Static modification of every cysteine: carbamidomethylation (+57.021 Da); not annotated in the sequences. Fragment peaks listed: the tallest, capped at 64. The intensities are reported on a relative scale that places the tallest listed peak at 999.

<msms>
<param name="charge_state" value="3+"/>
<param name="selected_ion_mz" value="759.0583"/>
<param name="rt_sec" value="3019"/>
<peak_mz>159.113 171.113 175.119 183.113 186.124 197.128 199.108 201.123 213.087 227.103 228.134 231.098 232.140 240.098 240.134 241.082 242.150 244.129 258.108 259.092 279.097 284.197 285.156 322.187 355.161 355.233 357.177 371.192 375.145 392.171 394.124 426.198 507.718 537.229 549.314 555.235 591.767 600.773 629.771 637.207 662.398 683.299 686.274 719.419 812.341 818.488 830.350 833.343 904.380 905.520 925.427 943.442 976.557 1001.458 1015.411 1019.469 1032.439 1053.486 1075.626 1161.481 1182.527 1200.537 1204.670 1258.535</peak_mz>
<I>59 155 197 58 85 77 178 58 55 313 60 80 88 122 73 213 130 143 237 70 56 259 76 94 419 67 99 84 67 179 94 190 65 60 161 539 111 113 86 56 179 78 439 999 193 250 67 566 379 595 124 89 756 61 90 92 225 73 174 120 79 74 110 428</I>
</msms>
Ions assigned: y(1) +R = 175.12; y(2) +F = 322.19; y(4) +NL = 549.31; y(5) +I = 662.40; y(6) +G = 719.42; y(7) +V = 818.49; y(8) +S = 905.52; y(9) +A = 976.56; y(10) +V = 1075.63; y(11) +E = 1204.67; b(2) +EE = 259.09; b(7) = 830.35; b(8) +L = 943.44; b(10) +QE = 1200.54; b(10)^2 = 600.77; b(2)-H2O = 241.08; b(4)-H2O = 426.20; b(5)-H2O = 555.24; b(6)-H2O = 683.30; b(7)-H2O = 812.34; b(8)-H2O = 925.43; b(9)-H2O = 1053.49; b(10)-H2O = 1182.53; b(10)-H2O^2 = 591.77; a(2) = 231.10; internal GK = 186.12; internal IN = 228.13; internal EQ-H2O = 240.10; internal LQ = 242.15; internal SVG = 244.13; internal EQ = 258.11; internal GIN = 285.16; internal QEV = 357.18; internal QEL = 371.19
Peptide call: EEGKEQELQEVASVGINLFR (confident)
Formula: C98H159N27O35
Mass error: +1.7 ppm
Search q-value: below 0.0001
Species: Aliivibrio salmonicida
Measured neutral mass: 2274.153 Da
Stretches of unproven order: G3-E7, N17-L18
Probably mixed in: GLLAGDYDDVPEQAFMYCGR, charge 3, m/z 759.67; its peaks: b(2) = 171.11; y(2) = 232.14; b(3) = 284.20; b(4) = 355.23; y(3) = 392.17; y(5) = 686.27; y(6) = 833.34; y(7) = 904.38; b(10) = 1019.47; y(8) = 1032.44; y(9) = 1161.48; y(10) = 1258.54

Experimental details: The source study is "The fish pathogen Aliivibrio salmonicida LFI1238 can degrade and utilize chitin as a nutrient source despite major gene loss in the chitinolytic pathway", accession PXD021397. The sample was sourced from Aliivibrio salmonicida LFI1238. Conditions of this sample: strain: LFI1238; medium: minimal medium with 1% beta-chitin as sole carbon source; time: mid-exponential phase. Cleavage enzyme: trypsin. MS2 spectra: HCD, acquired on Q Exactive.